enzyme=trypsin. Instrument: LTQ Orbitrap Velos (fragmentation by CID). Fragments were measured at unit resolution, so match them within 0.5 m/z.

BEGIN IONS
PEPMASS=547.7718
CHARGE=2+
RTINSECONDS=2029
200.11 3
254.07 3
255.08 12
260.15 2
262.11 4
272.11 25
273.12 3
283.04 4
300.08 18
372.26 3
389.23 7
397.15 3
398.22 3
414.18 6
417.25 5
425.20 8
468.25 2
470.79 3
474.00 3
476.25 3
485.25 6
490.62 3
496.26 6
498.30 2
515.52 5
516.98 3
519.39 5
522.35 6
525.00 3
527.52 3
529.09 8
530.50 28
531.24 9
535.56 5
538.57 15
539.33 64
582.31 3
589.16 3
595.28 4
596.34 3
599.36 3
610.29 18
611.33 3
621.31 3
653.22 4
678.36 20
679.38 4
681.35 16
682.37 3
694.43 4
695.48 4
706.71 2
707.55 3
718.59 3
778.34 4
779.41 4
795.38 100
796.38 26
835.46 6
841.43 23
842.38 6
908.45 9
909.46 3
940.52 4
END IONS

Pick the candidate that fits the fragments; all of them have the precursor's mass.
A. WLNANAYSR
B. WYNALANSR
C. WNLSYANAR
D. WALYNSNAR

Option A. Looking at matched b and y ions, we get 12 for A, 3 for B, 3 for C and 1 for D.

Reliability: 99%
Identified fragments:
262.11 → y2+ +SR
425.20 → y3+ +Y
496.26 → y4+ +A
610.29 → y5+ +N
681.35 → y6+ +A
795.38 → y7+ +N
908.45 → y8+ +L
300.08 → b2+ +WL
414.18 → b3+ +N
485.25 → b4+ +A
599.36 → b5+ +N
778.34 → y7-NH3+
397.15 → b3-NH3+
468.25 → b4-NH3+
582.31 → b5-NH3+
653.22 → b6-NH3+
272.11 → a2+
538.57 → precursor-H2O++
611.33 → y5+ M+1
682.37 → y6+ M+1
796.38 → y7+ M+1
909.46 → y8+ M+1